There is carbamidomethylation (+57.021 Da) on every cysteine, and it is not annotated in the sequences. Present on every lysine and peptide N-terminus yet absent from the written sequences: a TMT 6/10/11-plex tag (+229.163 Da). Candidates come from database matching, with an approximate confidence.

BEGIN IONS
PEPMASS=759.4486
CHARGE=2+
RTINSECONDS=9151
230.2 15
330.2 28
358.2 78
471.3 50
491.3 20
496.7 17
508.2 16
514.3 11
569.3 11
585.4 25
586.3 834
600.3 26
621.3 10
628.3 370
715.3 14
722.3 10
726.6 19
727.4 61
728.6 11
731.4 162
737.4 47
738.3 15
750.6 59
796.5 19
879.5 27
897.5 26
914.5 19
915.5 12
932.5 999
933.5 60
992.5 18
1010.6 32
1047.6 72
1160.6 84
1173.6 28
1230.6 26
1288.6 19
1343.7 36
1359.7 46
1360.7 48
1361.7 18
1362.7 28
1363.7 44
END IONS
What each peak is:
508.2 y4
932.5 y8
1047.6 y9 +D
1160.6 y10 +L
358.2 b1 +Q
471.3 b2 +L
586.3 b3 +D
796.5 b5 +PL
897.5 b6 +T
1010.6 b7 +I
1173.6 b8 +Y
1230.6 b9 +G
1343.7 b10 +I
491.3 y4-NH3
914.5 y8-H2O
569.3 b3-NH3
879.5 b6-H2O
992.5 b7-H2O
330.2 a1
750.6 precursor-H2O++
933.5 y8 isotope
Putative peptide: QLDPLTIYGIR
Estimated confidence: 0.99
Modifications: only the fixed ones; Calculated monoisotopic mass: 1516.8816 Da; Error: +0.7 ppm; Matched intensity: 71%; Bonds covered: 9 of 10; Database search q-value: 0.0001; Source protein: Protein BANP (BANP, Q8N9N5); Measured neutral mass: 1516.883 Da

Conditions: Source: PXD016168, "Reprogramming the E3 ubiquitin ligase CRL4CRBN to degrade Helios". Source organism: Homo sapiens. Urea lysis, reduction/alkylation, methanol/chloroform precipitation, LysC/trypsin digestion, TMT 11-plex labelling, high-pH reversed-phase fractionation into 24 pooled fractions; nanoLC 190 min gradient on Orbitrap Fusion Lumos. Sample details: run type: fraction series; strain: Jurkat; material: cells; health: T-cell acute lymphoblastic leukemia cell line; time: 4 hours; tmt channels: vehicle (DMSO) x3, ALV1 1 µM, ALV2 1 µM; fraction: 6. The digestion used trypsin. MS instrument: Orbitrap Fusion Lumos | fragmentation: CID. MS2 resolution: low (0.5 m/z tolerance).